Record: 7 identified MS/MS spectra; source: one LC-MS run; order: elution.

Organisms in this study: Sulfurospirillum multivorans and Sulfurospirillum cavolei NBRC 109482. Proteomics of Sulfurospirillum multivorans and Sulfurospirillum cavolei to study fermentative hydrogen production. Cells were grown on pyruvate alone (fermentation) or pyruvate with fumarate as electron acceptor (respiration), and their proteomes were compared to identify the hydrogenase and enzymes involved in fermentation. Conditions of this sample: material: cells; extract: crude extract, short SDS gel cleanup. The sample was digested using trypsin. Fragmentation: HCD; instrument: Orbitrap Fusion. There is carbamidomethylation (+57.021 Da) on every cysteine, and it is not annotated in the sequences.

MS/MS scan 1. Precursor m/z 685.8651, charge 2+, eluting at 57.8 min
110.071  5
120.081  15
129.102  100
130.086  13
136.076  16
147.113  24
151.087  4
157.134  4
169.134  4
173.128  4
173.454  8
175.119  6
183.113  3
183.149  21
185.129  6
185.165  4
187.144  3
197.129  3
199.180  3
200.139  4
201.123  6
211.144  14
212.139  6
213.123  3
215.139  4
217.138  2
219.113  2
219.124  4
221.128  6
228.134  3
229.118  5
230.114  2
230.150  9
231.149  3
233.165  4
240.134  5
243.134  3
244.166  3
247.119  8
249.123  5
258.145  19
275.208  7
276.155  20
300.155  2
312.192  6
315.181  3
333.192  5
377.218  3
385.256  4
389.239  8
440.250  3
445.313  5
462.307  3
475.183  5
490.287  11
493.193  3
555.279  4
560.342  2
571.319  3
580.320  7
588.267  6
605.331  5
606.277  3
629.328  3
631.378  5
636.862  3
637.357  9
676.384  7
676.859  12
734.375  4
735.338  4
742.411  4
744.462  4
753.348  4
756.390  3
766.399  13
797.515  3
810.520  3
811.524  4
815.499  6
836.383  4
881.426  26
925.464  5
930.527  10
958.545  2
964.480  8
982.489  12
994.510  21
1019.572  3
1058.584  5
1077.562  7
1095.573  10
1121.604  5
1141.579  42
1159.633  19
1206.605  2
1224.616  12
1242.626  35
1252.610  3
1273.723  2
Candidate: KTFLDEFTIEK
P(correct): 99%
Modifications: none
Backbone bonds with an ion: 9 of 10
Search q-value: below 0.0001
Protein match: Methionine--tRNA ligase (metG, A0AA86AME8)
Peak identities:
  147.113 y1
  276.155 y2
  389.239 y3
  490.287 y4
  637.357 y5
  766.399 y6
  994.510 y8
  1141.579 y9
  1242.626 y10
  230.150 b2
  377.218 b3
  605.331 b5
  734.375 b6
  982.489 b8
  1095.573 b9
  1224.616 b10
  129.102 y1-H2O
  130.086 y1-NH3
  258.145 y2-H2O
  212.139 b2-H2O
  213.123 b2-NH3
  964.480 b8-H2O
  1077.562 b9-H2O
  1206.605 b10-H2O
  676.859 precursor-H2O++
  187.144 int TI-CO
  197.129 int TI-H2O
  201.123 int LD-CO
  215.139 int TI
  221.128 int TF-CO
  229.118 int LD
  243.134 int IE
  249.123 int TF
  493.193 int DEFT
  120.081 immonium F

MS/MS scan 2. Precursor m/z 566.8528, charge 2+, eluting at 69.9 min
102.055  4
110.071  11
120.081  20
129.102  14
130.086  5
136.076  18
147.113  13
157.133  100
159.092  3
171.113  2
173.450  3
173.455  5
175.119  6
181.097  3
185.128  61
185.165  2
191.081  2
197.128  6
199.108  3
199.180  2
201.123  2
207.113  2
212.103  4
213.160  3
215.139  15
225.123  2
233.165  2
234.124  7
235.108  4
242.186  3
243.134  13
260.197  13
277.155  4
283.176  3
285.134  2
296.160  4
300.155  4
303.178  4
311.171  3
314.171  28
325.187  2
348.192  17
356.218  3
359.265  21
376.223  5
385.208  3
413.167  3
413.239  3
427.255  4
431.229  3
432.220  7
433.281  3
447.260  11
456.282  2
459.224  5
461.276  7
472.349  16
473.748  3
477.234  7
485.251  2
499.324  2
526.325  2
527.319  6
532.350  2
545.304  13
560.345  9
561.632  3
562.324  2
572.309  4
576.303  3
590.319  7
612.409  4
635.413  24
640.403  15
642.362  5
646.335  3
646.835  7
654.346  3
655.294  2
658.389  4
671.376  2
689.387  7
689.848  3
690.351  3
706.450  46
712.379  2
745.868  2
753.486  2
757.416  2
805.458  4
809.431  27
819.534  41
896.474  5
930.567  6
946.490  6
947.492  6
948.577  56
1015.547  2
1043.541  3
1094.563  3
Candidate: ALELAYIVLK
P(correct): 99%
Modifications: none
Backbone bonds with an ion: 8 of 9
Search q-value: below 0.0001
Protein match: dITP/XTP pyrophosphatase (ntpA, A0AA86APW1)
Peak identities:
  147.113 y1
  260.197 y2
  359.265 y3
  472.349 y4
  635.413 y5
  706.450 y6
  819.534 y7
  948.577 y8
  185.128 b2
  314.171 b3
  427.255 b4
  129.102 y1-H2O
  130.086 y1-NH3
  242.186 y2-H2O
  930.567 y8-H2O
  296.160 b3-H2O
  157.133 a2
  185.165 int IV-CO
  207.113 int AY-CO
  213.160 int IV
  215.139 int LE-CO
  225.123 int LE-H2O
  235.108 int AY
  243.134 int LE
  277.155 int YI
  348.192 int LAY
  356.218 int LEL
  376.223 int YIV
  447.260 int AYIV
  461.276 int LAYI
  477.234 int ELAY
  102.055 immonium E
  136.076 immonium Y

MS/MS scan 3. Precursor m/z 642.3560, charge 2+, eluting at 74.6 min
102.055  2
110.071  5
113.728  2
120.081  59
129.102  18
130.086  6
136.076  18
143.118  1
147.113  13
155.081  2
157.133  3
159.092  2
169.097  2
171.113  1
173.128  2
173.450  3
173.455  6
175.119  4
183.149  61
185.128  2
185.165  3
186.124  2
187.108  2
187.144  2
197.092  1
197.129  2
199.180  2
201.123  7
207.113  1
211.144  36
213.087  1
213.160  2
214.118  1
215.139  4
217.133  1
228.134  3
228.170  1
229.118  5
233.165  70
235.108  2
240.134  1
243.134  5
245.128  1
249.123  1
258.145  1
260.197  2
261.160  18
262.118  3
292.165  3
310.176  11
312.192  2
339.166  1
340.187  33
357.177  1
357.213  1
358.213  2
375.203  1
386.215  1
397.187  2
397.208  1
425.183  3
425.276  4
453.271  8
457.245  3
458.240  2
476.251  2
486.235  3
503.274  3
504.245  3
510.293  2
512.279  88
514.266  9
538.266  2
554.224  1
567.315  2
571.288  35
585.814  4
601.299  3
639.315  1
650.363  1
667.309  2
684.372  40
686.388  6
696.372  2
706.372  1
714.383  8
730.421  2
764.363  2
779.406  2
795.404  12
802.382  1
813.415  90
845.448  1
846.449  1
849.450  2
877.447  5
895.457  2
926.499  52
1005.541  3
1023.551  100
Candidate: LFPLEIGGFYK
P(correct): 99%
Modifications: none
Backbone bonds with an ion: 10 of 10
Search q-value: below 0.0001
Peak identities:
  147.113 y1
  310.176 y2
  457.245 y3
  514.266 y4
  571.288 y5
  684.372 y6
  813.415 y7
  926.499 y8
  1023.551 y9
  512.279 y9++
  585.814 y10++
  261.160 b2
  358.213 b3
  129.102 y1-H2O
  130.086 y1-NH3
  292.165 y2-H2O
  795.404 y7-H2O
  1005.541 y9-H2O
  503.274 y9-H2O++
  233.165 a2
  143.118 int IG-CO
  171.113 int IG
  183.149 int PL-CO
  211.144 int PL
  215.139 int LE-CO
  217.133 int FP-CO
  228.134 int IGG
  243.134 int LE
  245.128 int FP
  262.118 int GGF
  340.187 int PLE
  357.177 int EIGG
  375.203 int IGGF
  425.183 int GGFY
  453.271 int PLEI
  510.293 int PLEIG
  567.315 int PLEIGG
  102.055 immonium E
  120.081 immonium F
  136.076 immonium Y

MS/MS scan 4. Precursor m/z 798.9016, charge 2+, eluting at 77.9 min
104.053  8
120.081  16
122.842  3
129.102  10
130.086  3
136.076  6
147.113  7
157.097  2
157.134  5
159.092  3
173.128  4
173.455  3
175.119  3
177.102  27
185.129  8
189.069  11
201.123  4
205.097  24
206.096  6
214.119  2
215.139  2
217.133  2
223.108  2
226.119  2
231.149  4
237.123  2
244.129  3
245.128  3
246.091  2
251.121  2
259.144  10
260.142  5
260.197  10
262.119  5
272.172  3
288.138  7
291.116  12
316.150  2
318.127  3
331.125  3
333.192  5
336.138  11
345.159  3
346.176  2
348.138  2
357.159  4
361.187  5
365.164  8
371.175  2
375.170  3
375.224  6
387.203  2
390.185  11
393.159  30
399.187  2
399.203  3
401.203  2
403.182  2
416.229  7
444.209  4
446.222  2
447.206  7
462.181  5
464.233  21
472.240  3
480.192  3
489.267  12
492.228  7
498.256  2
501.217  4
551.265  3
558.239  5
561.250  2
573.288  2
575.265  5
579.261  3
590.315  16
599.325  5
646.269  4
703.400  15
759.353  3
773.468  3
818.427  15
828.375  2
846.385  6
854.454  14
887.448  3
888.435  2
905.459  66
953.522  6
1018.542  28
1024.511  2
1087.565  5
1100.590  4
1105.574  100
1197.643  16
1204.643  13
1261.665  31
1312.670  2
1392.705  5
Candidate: GFMGVSISDLTNDLK
P(correct): 99%
Modifications: none
Backbone bonds with an ion: 13 of 14
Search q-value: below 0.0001
Protein match: Periplasmic serine endoprotease (SMUL_1965, A0AA86ALV4)
Peak identities:
  147.113 y1
  260.197 y2
  375.224 y3
  489.267 y4
  590.315 y5
  703.400 y6
  818.427 y7
  905.459 y8
  1018.542 y9
  1105.574 y10
  1204.643 y11
  1261.665 y12
  1392.705 y13
  205.097 b2
  336.138 b3
  393.159 b4
  492.228 b5
  579.261 b6
  129.102 y1-H2O
  130.086 y1-NH3
  472.240 y4-NH3
  573.288 y5-NH3
  401.203 y7-NH3++
  887.448 y8-H2O
  888.435 y8-NH3
  1087.565 y10-H2O
  318.127 b3-H2O
  561.250 b6-H2O
  177.102 a2
  365.164 a4
  464.233 a5
  551.265 a6
  157.097 int GV
  173.128 int SI-CO
  189.069 int MG
  201.123 int SI
  215.139 int LT
  226.119 int GVS-H2O
  244.129 int GVS
  288.138 int MGV
  316.150 int ISD
  331.125 int TND
  375.170 int MGVS
  403.182 int SISD
  444.209 int DLTN
  104.053 immonium M
  120.081 immonium F

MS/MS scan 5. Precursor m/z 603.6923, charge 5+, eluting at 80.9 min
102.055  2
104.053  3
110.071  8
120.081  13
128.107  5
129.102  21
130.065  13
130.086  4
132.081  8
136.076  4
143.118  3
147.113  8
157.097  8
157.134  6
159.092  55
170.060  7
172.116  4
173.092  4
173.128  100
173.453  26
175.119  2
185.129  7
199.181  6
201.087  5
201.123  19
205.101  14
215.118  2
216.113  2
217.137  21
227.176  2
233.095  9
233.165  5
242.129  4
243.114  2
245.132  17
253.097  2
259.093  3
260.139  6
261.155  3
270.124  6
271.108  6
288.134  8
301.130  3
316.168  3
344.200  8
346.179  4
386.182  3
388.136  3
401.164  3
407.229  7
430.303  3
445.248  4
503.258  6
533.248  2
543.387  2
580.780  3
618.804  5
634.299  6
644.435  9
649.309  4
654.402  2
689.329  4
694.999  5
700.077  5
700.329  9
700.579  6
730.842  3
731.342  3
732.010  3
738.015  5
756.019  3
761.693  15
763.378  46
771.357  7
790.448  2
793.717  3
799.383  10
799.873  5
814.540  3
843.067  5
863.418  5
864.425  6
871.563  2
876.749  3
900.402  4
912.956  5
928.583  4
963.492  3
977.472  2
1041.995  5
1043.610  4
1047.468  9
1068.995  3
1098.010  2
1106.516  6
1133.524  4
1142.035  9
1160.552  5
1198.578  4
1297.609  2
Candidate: SIWTMLAEEEVKHYHIFEHMNQNK
P(correct): 99%
Modifications: none
Backbone bonds with an ion: 21 of 23
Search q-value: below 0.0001
Protein match: Ferritin-like protein (SMUL_1029, A0AA86DZ25)
Peak identities:
  147.113 y1
  261.155 y2
  503.258 y4
  634.299 y5
  771.357 y6
  386.182 y6++
  900.402 y7
  1047.468 y8
  1160.552 y9
  580.780 y9++
  1297.609 y10
  649.309 y10++
  730.842 y11++
  533.248 y12+++
  863.418 y13++
  912.956 y14++
  977.472 y15++
  1041.995 y16++
  694.999 y16+++
  1106.516 y17++
  738.015 y17+++
  1142.035 y18++
  761.693 y18+++
  1198.578 y19++
  843.067 y20+++
  876.749 y21+++
  201.123 b2
  129.102 y1-H2O
  130.086 y1-NH3
  1098.010 y17-NH3++
  1133.524 y18-NH3++
  173.128 a2
  157.134 int LA-CO
  173.092 int AE-CO
  185.129 int LA
  201.087 int AE
  205.101 int TM-CO
  217.137 int ML-CO
  233.095 int TM
  245.132 int ML
  259.093 int EE
  260.139 int WT-CO
  270.124 int WT-H2O
  288.134 int WT
  301.130 int HY
  316.168 int MLA
  346.179 int TML
  388.136 int EEE
  102.055 immonium E
  104.053 immonium M
  110.071 immonium H
  120.081 immonium F
  136.076 immonium Y
  159.092 immonium W
  731.342 y11++ 13C
Another precursor seems to contribute: IKPMLALDGGGLTLLGIK (3+, m/z 604.04): y4 430.303, y5 543.387, y6 644.435, b6 654.402, y8 814.540, y9 871.563, y10 928.583, y11 1043.610

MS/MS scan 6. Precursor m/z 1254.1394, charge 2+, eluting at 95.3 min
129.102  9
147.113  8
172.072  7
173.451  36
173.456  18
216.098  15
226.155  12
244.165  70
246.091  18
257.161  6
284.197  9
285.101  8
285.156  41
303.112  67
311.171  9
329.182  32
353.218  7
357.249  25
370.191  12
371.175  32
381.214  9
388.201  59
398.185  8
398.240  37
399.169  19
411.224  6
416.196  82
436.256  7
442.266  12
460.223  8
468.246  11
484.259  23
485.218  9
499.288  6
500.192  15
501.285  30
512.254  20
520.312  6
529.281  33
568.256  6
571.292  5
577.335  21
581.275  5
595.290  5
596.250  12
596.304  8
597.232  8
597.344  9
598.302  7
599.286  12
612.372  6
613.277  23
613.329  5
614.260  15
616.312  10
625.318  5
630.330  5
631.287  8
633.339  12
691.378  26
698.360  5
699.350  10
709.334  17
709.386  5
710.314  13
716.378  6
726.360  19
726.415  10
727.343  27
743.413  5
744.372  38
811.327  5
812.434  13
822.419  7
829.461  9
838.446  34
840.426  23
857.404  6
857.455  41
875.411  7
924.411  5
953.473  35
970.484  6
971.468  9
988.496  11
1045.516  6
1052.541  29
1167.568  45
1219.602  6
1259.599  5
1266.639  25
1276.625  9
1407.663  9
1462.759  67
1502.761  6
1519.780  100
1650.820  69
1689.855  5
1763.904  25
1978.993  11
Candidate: MNGLISQIMGPVVDVDFNGYLPK
P(correct): 95%
Modifications: none
Backbone bonds with an ion: 20 of 22
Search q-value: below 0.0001
Protein match: ATP synthase subunit beta (atpD, A0AA86AK08)
Peak identities:
  147.113 y1
  244.165 y2
  357.249 y3
  520.312 y4
  577.335 y5
  691.378 y6
  838.446 y7
  953.473 y8
  1052.541 y9
  1167.568 y10
  1266.639 y11
  1462.759 y13
  1519.780 y14
  1650.820 y15
  1763.904 y16
  1978.993 y18
  246.091 b2
  303.112 b3
  416.196 b4
  529.281 b5
  616.312 b6
  744.372 b7
  857.455 b8
  988.496 b9
  1045.516 b10
  129.102 y1-H2O
  226.155 y2-H2O
  1502.761 y14-NH3
  285.101 b3-H2O
  398.185 b4-H2O
  399.169 b4-NH3
  512.254 b5-NH3
  598.302 b6-H2O
  599.286 b6-NH3
  726.360 b7-H2O
  727.343 b7-NH3
  840.426 b8-NH3
  970.484 b9-H2O
  971.468 b9-NH3
  388.201 a4
  501.285 a5
  716.378 a7
  829.461 a8
  172.072 int NG
  216.098 int SQ
  284.197 int GLI
  285.156 int NGL
  311.171 int ISQ-H2O
  329.182 int ISQ
  353.218 int GPVV
  398.240 int NGLI
  411.224 int PVVD
  442.266 int LISQ
  460.223 int SQIM
  625.318 int PVVDVD

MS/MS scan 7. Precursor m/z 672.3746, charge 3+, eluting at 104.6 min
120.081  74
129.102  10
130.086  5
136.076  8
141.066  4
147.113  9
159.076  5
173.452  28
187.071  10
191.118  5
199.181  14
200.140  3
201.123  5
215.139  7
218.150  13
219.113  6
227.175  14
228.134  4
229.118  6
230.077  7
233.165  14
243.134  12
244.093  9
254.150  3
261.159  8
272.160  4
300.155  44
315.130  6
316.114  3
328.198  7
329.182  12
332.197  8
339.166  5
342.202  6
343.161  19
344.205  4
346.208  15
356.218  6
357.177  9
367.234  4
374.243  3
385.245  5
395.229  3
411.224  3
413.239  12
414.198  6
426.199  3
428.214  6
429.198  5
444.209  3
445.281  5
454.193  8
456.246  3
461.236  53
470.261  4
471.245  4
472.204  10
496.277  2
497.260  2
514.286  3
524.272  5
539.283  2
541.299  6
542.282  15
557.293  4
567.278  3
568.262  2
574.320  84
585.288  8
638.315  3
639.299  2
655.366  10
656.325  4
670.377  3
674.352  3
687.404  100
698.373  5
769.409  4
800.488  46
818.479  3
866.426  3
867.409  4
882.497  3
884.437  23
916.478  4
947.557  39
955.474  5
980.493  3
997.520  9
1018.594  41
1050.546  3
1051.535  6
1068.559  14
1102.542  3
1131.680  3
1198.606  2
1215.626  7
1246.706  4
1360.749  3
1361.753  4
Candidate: ADLLELNDIAFLLLDQAK
P(correct): 99%
Modifications: none
Backbone bonds with an ion: 16 of 17
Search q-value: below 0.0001
Protein match: Chaperone protein HtpG (htpG, A0AA86AMI3)
Peak identities:
  147.113 y1
  218.150 y2
  346.208 y3
  461.236 y4
  574.320 y5
  687.404 y6
  344.205 y6++
  800.488 y7
  947.557 y8
  1018.594 y9
  1131.680 y10
  1246.706 y11
  1360.749 y12
  187.071 b2
  300.155 b3
  413.239 b4
  542.282 b5
  655.366 b6
  769.409 b7
  884.437 b8
  997.520 b9
  1068.559 b10
  1215.626 b11
  129.102 y1-H2O
  130.086 y1-NH3
  200.140 y2-H2O
  201.123 y2-NH3
  328.198 y3-H2O
  329.182 y3-NH3
  444.209 y4-NH3
  557.293 y5-NH3
  670.377 y6-NH3
  395.229 b4-H2O
  524.272 b5-H2O
  866.426 b8-H2O
  867.409 b8-NH3
  980.493 b9-NH3
  1050.546 b10-H2O
  1051.535 b10-NH3
  1198.606 b11-NH3
  159.076 a2
  272.160 a3
  385.245 a4
  514.286 a5
  191.118 int AF-CO
  199.181 int LL-CO
  215.139 int LE-CO
  219.113 int AF
  227.175 int LL
  228.134 int LN
  229.118 int DL
  230.077 int ND
  233.165 int FL-CO
  243.134 int LE
  244.093 int DQ
  261.159 int FL
  315.130 int DQA
  332.197 int IAF
  339.166 int ELN-H2O
  342.202 int DLL
  343.161 int LND
  356.218 int LLE
  357.177 int ELN
  374.243 int FLL
  414.198 int NDIA
  428.214 int LDQA
  445.281 int IAFL
  456.246 int LNDI
  470.261 int LELN
  471.245 int DLLE
  472.204 int ELND
  120.081 immonium F
  1361.753 y12 13C